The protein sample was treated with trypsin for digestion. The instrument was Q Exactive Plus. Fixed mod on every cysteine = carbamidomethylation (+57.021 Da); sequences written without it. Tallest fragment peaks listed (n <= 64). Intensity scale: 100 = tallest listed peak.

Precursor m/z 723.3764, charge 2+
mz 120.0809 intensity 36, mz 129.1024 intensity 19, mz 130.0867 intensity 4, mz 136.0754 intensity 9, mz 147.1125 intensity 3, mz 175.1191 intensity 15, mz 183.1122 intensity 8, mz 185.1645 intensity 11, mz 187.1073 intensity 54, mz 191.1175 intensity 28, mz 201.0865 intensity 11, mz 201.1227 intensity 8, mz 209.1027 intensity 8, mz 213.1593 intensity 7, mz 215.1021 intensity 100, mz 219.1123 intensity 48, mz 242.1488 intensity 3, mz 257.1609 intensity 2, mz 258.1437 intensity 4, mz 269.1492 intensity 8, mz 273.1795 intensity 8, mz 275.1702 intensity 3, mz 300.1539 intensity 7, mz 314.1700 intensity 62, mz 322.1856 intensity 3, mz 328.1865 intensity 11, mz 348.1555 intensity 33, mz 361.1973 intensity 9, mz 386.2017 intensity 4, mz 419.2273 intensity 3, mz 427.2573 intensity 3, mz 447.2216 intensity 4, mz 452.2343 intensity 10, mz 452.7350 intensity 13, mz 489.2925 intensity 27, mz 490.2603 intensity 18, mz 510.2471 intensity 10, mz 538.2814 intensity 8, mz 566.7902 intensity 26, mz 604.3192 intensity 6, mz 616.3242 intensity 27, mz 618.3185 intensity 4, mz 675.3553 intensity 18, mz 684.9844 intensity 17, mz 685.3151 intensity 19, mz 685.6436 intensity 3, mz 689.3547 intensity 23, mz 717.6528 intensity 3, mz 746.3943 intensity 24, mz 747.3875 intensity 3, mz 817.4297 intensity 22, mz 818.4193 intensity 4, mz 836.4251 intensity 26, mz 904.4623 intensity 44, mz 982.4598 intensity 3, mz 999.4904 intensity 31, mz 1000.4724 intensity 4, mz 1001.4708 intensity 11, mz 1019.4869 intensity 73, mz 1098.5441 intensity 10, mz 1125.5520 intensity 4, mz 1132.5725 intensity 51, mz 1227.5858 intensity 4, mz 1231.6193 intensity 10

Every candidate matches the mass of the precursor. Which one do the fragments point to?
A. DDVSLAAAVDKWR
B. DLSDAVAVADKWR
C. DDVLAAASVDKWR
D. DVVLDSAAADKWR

DVVLDSAAADKWR, option D. Matched fragment ions of the b and y series: 4 for A, 5 for B, 4 for C and 17 for D.

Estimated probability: 0.99
Peak identities: 215.10 b2+ | 1019.49 y9+ | 314.17 b3+ | 187.11 a2+ | 1132.57 y10+ | 904.46 y8+ | 489.29 y3+ | 616.32 y11++ | 566.79 y10++ | 746.39 y6+ | 817.43 y7+ | 675.36 y5+ | 175.12 y1+ | 452.74 y8++ | 328.19 VLD internal | 1001.47 y9-H2O+ | 185.16 VL-CO internal | 510.25 y9++ | 361.20 y2+ | 213.16 VL internal | 604.32 y4+ | 386.20 AADK internal | 427.26 b4+